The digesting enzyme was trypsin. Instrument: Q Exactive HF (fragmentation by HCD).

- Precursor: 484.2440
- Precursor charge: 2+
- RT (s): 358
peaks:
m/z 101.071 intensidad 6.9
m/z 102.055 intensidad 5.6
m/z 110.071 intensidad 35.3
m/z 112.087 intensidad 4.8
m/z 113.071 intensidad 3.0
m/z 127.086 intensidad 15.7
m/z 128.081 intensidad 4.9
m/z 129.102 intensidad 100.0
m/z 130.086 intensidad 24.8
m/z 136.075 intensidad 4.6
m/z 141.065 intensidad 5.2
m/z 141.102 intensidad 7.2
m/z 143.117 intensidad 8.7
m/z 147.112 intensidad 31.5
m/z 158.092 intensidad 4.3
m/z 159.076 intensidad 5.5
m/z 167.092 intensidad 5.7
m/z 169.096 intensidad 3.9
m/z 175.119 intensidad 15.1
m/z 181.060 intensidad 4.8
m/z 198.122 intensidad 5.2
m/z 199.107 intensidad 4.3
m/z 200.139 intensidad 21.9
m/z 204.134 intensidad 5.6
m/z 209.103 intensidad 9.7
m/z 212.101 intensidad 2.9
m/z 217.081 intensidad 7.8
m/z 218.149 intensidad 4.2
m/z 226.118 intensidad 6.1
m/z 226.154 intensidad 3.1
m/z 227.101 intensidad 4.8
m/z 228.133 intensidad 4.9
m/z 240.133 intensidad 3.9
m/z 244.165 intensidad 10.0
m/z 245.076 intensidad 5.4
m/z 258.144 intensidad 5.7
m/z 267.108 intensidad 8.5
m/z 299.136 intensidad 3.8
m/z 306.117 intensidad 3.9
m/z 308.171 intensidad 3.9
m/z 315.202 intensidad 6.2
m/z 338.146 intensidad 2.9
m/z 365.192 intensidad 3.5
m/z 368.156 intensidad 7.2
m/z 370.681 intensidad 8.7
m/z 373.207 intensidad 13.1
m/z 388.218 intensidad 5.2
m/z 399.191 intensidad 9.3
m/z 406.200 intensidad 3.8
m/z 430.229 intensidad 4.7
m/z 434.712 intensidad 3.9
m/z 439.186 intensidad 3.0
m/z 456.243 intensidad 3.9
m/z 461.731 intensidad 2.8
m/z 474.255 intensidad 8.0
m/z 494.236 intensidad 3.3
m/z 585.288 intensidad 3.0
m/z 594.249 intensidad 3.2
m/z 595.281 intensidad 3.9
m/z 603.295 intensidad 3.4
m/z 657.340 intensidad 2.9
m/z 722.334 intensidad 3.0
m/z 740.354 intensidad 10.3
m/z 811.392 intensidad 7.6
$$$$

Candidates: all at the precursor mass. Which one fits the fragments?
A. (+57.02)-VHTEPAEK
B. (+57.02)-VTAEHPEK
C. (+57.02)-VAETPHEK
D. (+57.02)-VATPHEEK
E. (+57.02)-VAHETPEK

E = (+57.02)-VAHETPEK. The b and y ions that match come to 3 for A, 6 for B, 6 for C, 6 for D and 12 for E.

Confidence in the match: high
Peak annotations: 147.112 [y1], 373.207 [y3], 474.255 [y4], 603.295 [y5], 740.354 [y6], 370.681 [y6 2+], 811.392 [y7], 406.200 [y7 2+], 228.133 [b2], 365.192 [b3], 494.236 [b4], 595.281 [b5], 130.086 [y1-NH3], 258.144 [y2-H2O], 456.243 [y4-H2O], 585.288 [y5-H2O], 129.102 [a1], 200.139 [a2], 199.107 [int. TP], 209.103 [int. AH], 227.101 [int. PE], 267.108 [int. HE], 338.146 [int. AHE], 368.156 [int. HET], 102.055 [imm E], 110.071 [imm H]